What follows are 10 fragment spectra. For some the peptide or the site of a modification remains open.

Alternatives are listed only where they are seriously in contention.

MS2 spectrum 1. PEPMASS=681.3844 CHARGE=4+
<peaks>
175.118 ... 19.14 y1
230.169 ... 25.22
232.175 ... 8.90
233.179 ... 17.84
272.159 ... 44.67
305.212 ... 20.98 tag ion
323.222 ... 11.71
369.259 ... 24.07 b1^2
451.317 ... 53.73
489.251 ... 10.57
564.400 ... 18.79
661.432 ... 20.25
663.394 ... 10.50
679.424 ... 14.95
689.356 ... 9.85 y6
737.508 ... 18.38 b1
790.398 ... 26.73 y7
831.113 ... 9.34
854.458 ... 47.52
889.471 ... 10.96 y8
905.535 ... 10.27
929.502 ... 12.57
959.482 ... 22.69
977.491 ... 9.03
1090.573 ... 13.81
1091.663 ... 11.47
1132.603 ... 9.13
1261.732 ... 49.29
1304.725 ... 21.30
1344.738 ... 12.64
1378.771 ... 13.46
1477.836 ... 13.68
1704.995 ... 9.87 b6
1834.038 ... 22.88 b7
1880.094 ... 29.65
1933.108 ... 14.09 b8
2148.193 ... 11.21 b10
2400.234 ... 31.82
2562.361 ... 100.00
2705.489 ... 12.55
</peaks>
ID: (tmtpro)-K(tmtpro)K(tmtpro)SEW(kyn)EEVTNTAVER
Match confidence: fairly high, 85%
Other possibilities: something else - very low, 15%
Matched intensity: 22%
Precursor neutral mass: 2721.508 Da

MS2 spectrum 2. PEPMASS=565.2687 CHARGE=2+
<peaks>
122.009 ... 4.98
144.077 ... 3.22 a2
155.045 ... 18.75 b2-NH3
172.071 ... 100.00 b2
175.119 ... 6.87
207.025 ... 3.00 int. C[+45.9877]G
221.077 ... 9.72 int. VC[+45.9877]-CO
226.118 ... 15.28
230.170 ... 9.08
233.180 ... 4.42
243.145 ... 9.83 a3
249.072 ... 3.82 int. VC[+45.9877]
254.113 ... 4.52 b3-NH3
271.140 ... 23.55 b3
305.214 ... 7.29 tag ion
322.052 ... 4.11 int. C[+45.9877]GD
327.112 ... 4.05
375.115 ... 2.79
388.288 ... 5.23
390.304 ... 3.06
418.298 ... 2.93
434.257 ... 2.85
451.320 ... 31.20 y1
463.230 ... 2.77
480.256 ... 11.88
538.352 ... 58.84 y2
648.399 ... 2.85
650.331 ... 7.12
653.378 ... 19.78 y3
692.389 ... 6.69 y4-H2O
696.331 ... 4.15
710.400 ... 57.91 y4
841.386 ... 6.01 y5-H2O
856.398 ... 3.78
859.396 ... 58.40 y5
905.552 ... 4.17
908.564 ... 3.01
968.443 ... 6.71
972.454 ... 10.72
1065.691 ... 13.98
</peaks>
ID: GNVC[+45.9877]GDSK[+304.2071]
Match confidence: fairly high, 90%
Other possibilities: none in contention
Precursor neutral mass: 1128.523 Da

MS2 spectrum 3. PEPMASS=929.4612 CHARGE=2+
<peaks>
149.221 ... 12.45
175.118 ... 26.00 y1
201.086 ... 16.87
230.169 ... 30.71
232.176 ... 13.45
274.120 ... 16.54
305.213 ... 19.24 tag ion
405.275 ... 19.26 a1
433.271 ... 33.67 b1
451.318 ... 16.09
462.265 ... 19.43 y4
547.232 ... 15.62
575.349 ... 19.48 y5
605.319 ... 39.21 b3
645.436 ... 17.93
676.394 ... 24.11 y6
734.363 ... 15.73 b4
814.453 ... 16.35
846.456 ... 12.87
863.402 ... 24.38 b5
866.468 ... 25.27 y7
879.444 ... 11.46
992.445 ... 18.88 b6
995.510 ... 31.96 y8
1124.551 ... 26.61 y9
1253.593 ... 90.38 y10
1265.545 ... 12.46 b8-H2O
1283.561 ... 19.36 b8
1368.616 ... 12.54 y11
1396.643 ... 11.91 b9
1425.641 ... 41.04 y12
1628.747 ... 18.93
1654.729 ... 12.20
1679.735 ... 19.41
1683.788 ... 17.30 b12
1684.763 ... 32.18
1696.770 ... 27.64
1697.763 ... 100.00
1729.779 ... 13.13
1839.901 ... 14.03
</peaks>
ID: (tmtpro)-QGDEEEW(kyn)TIVSTR
Match confidence: fairly high, 90%
Other possibilities: none in contention
Matched intensity: 57%
Precursor neutral mass: 1856.908 Da

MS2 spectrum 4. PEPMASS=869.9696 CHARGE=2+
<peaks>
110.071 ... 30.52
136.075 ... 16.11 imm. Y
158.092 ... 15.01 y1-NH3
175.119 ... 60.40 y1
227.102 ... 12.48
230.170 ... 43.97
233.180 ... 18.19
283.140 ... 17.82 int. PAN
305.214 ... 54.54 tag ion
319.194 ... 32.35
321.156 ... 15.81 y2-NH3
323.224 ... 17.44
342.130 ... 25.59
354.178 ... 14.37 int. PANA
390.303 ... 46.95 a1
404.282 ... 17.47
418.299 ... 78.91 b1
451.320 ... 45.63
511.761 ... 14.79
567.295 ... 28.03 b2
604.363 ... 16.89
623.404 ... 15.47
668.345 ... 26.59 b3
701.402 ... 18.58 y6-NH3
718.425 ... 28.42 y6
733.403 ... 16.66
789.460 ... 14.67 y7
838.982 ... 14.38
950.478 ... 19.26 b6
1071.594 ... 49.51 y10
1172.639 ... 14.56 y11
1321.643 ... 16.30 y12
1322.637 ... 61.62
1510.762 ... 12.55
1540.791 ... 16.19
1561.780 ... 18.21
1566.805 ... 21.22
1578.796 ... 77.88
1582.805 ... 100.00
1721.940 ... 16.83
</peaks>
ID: [+304.2071]-LC[+45.9877]TPANAPIGLYR
Match confidence: fairly high, 90%
Other possibilities: none in contention
Precursor neutral mass: 1737.925 Da

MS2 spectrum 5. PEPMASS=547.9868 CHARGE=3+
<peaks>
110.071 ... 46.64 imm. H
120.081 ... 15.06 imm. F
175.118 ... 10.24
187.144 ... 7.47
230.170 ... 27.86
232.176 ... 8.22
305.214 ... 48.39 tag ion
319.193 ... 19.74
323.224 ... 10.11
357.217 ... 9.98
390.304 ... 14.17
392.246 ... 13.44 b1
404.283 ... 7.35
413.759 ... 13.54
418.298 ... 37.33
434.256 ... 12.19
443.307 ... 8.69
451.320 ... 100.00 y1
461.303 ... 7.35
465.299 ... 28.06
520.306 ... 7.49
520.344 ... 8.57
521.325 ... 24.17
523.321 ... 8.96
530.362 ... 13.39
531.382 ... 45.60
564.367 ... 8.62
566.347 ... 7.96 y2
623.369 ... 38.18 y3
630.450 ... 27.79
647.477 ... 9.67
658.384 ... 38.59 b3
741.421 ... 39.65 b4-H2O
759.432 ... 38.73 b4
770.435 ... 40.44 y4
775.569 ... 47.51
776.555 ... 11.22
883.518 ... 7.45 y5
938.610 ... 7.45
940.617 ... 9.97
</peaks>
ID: (tmtpro)-SLH(ox)TLFGDK(tmtpro)
Match confidence: very low, 25%
Other possibilities: something else - medium, 75%
Precursor neutral mass: 1640.939 Da

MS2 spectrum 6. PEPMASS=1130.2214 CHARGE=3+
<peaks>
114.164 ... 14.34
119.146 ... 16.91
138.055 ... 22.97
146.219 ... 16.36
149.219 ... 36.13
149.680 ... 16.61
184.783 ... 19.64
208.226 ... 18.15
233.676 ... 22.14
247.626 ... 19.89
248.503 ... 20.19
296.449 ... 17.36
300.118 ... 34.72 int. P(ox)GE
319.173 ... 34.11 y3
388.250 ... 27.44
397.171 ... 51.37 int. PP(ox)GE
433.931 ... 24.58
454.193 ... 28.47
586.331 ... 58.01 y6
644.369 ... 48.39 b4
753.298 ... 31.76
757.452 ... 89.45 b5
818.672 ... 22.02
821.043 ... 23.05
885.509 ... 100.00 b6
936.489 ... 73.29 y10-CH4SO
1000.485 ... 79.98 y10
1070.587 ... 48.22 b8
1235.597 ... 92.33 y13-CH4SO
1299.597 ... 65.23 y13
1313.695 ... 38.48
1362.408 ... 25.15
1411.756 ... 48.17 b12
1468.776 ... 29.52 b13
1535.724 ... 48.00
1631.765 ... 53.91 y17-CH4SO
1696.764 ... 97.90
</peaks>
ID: (tmtpro)-GPQGLQGQQGGVGPAGPP(ox)GEP(ox)GEP(ox)GPM(ox)GPIGSR
Match confidence: very low, 20%
Other possibilities: (tmtpro)-GPQGLQGQQGGVGPAGPP(ox)GEP(ox)GEP(ox)GP(ox)MGPIGSR - very low, 10%; something else - medium, 70%
The site of the modification is ambiguous.
Precursor neutral mass: 3387.642 Da

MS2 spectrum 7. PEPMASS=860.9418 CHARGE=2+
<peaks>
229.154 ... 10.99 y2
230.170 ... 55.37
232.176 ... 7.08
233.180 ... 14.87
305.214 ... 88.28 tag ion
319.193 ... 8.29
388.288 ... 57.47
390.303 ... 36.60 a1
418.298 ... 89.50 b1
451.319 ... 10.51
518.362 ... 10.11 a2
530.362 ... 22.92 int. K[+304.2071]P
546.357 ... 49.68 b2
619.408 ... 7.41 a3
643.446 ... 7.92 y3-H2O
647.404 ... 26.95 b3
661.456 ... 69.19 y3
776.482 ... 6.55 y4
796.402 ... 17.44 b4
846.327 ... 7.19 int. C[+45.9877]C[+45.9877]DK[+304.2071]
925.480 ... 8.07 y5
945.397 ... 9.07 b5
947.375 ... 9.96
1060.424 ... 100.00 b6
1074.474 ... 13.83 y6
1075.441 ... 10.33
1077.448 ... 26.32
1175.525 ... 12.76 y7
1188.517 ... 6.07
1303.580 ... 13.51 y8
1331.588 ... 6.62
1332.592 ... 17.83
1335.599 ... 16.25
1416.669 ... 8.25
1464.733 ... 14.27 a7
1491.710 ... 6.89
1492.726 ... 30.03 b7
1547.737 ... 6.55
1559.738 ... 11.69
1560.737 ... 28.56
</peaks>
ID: [+304.2071]-LQTC[+45.9877]C[+45.9877]DK[+304.2071]PL
Match confidence: fairly high, 90%
Other possibilities: none in contention
Precursor neutral mass: 1719.869 Da

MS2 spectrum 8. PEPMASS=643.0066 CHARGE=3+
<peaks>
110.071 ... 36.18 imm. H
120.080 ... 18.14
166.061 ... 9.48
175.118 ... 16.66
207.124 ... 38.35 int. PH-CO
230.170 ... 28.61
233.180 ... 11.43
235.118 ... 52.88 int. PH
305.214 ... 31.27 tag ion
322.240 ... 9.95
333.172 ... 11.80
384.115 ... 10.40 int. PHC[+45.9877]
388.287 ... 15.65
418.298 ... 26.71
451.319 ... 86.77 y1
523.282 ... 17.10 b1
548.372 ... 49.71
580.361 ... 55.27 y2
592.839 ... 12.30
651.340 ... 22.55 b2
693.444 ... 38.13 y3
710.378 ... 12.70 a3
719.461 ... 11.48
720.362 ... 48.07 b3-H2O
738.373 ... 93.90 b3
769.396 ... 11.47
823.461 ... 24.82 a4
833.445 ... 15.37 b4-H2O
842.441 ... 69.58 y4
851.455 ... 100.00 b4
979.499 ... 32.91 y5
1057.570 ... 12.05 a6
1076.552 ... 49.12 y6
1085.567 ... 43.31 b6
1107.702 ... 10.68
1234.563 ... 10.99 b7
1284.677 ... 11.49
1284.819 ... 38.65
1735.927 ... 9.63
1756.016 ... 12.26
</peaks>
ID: [+304.2071]-W[+31.9898]QSLPHC[+45.9877]IEK[+304.2071]
Match confidence: low, 40%
Other possibilities: something else - low, 60%
Precursor neutral mass: 1925.998 Da

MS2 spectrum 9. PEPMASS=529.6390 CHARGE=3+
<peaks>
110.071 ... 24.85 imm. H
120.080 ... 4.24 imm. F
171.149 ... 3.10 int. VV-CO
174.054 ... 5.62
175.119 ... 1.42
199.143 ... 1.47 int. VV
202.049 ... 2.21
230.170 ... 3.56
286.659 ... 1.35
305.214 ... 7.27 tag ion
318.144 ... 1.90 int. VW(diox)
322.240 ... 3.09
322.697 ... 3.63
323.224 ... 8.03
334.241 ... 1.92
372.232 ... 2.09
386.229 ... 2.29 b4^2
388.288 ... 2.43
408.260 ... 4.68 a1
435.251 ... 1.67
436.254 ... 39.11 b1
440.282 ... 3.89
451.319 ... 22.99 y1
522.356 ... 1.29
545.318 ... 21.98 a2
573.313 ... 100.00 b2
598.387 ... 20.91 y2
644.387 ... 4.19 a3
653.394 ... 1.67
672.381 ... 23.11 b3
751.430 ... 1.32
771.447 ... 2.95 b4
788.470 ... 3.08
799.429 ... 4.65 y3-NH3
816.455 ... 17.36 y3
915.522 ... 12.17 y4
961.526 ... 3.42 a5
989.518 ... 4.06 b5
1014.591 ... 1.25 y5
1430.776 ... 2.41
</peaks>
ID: (tmtpro)-MHVVW(diox)FK(tmtpro)
Match confidence: fairly high, 90%
Other possibilities: none in contention
Matched intensity: 87%
Precursor neutral mass: 1585.895 Da

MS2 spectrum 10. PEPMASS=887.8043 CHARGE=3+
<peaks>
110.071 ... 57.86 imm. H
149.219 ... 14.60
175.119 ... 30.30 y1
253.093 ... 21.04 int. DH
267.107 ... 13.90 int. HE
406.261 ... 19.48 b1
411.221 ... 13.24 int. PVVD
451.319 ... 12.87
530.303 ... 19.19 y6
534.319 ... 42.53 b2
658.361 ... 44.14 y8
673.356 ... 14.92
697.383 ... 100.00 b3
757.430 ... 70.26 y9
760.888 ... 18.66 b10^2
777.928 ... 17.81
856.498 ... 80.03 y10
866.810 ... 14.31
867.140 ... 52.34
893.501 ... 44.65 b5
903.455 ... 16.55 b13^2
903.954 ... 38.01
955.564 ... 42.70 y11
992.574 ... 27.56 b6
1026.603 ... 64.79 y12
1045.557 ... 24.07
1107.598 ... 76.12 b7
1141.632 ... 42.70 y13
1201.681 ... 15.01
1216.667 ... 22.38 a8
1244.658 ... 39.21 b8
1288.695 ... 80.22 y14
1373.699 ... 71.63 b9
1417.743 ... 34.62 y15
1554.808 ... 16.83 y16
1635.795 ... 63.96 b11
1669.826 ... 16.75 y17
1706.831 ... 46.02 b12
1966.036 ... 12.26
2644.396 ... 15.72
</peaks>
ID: (tmtpro)-TQYPVVDHEFDAVVVGAGGAGLR
Match confidence: high, 99%
Other possibilities: none in contention
Matched intensity: 84%
Precursor neutral mass: 2660.391 Da

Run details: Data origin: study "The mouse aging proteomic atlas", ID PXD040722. Organism of origin: Mus musculus. Proteins were proteolysed with trypsin. Recorded on Orbitrap Fusion Lumos.